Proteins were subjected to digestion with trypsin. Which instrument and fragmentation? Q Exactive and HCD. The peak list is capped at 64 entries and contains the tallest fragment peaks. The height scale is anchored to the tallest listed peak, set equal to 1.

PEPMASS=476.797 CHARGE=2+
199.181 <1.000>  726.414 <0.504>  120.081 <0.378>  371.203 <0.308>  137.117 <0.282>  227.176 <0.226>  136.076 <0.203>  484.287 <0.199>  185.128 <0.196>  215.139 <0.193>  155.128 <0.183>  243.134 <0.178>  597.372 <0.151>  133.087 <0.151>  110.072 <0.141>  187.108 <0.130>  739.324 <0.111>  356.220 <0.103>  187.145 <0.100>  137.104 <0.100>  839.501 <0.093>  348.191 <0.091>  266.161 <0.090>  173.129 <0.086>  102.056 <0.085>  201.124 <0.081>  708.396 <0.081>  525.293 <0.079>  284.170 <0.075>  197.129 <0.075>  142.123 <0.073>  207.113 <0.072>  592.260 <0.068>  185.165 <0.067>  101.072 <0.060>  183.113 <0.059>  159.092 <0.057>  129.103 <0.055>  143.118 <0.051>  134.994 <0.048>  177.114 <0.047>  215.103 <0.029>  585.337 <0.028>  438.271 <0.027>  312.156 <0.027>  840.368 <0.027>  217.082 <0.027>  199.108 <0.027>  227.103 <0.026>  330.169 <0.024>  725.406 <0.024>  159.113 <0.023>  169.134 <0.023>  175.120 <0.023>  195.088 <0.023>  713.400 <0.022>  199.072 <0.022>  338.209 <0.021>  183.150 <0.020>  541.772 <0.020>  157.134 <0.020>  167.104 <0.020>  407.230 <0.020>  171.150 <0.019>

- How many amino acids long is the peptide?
  Residues: 8.

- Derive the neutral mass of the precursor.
  951.579 Da = 2 × (m/z − 1.00728).

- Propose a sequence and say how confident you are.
  LIEILSEK(+8) - 99%

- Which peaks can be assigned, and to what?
  m/z 102.06: Imm-E
m/z 137.12: y1-18
m/z 155.13: y1
m/z 173.13: internal LS-28
m/z 183.11: internal LS-18
m/z 199.07: internal SE-18
m/z 199.18: a2
m/z 201.12: internal LS
m/z 215.14: internal IE-28
m/z 217.08: internal SE
m/z 227.18: b2
m/z 243.13: internal IE
m/z 266.16: y2-18
m/z 284.17: y2
m/z 312.16: internal LSE-18
m/z 330.17: internal LSE
m/z 338.21: b3-18
m/z 356.22: b3
m/z 371.20: y3
m/z 484.29: y4
m/z 597.37: y5
m/z 726.41: y6
m/z 839.50: y7

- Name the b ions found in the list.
  b2 and b3.